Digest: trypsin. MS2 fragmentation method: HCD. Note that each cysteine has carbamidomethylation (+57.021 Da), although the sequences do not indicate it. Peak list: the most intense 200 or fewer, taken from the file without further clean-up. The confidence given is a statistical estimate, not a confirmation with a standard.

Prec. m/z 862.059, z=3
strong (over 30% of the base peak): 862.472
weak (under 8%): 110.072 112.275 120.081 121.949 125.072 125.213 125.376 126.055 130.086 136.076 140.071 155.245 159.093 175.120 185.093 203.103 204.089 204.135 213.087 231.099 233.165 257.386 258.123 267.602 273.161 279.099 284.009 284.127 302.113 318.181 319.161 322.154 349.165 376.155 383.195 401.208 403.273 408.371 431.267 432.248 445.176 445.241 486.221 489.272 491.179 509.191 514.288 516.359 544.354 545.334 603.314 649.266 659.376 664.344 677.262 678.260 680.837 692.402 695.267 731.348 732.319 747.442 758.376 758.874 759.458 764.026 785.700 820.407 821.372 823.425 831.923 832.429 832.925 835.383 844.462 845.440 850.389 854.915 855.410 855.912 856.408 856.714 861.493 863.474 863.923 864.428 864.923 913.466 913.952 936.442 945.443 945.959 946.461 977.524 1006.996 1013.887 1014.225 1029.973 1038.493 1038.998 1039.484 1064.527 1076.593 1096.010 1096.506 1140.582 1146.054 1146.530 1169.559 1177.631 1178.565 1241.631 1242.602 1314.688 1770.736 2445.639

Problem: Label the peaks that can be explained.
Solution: H immonium = 110.072, Y immonium = 136.076, W immonium = 159.093, y1 = 175.120, a2 = 203.103, b2-H2O = 213.087, b2 = 231.099, internal-PNH = 349.165, b3-H2O = 376.155, internal-PNHH = 486.221, b4-H2O = 491.179, b4 = 509.191, y5 = 664.344, b5-H2O = 677.262, b5-H2O isotope = 678.260, y11-H2O++ = 680.837, b5 = 695.267, y12++ = 758.376, y12++ isotope = 758.874, y14-CH4SO++ = 831.923, y14-CH4SO++ isotope = 832.429, y14-CH4SO++ 2nd isotope = 832.925, y14-H2O++ = 854.915, y14-NH3++ = 855.410, y14-NH3++ isotope = 855.912, y14-NH3++ 2nd isotope = 856.408, y14++ = 863.923, y14++ isotope = 864.428, y14++ 2nd isotope = 864.923, y15-H2O++ = 936.442, y15++ = 945.443, y8 = 977.524, y16-NH3++ = 1029.973, y16++ = 1038.493, y16++ isotope = 1038.998, y17++ = 1096.010, y17++ isotope = 1096.506, y9 = 1140.582, y10-CH4SO = 1177.631, y10 = 1241.631, y11-CH4SO = 1314.688

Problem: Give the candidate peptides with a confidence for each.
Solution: ETYDWYPNHHTYAELM[+15.9949]QTLR
Conf.: 0.99

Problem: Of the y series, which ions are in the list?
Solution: y1, y5, y8, y9, y10, y12, y14, y15, y16 and y17.